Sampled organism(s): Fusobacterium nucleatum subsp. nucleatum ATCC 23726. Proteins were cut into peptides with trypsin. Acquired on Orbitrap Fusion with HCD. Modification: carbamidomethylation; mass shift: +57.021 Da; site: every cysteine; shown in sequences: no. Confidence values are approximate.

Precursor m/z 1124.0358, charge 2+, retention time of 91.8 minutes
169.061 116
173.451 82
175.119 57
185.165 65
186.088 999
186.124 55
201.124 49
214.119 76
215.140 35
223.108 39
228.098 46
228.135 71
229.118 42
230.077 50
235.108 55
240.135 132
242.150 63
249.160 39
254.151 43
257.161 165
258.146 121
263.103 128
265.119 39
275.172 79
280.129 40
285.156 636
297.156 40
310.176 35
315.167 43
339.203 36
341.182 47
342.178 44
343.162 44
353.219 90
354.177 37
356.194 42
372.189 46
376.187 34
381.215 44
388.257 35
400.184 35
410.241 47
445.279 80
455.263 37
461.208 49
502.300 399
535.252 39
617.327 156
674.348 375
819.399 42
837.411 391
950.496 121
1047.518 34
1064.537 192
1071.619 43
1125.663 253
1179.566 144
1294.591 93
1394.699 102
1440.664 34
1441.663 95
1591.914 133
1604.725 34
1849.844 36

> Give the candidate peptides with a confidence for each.
ANVIGTSYFDN(deam)NIYGDGGLQK
Probability correct: 98%
Alternatives: none

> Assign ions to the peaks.
y2 275.172, y3 388.257, y4 445.279, y5 502.300, y6 617.327, y7 674.348, y8 837.411, y9 950.496, y10 1064.537, y11 1179.566, y12 1294.591, y13 1441.663, y14 1604.725, b2 186.088, b3 285.156, b5 455.263, y2-NH3 258.146, y8-H2O 819.399, y10-NH3 1047.518, b2-NH3 169.061, b4-NH3 381.215, a3 257.161, internal NV-CO 186.124, internal NV 214.119, internal NI 228.135, internal N(deam)N 230.077, internal FD-CO 235.108, internal LQ 242.150, internal FD 263.103, internal N(deam)NI 343.162, internal GGLQ 356.194

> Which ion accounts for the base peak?
At m/z 186.088 the ion is b2, which denotes the first 2 residues (AN), charge 1+.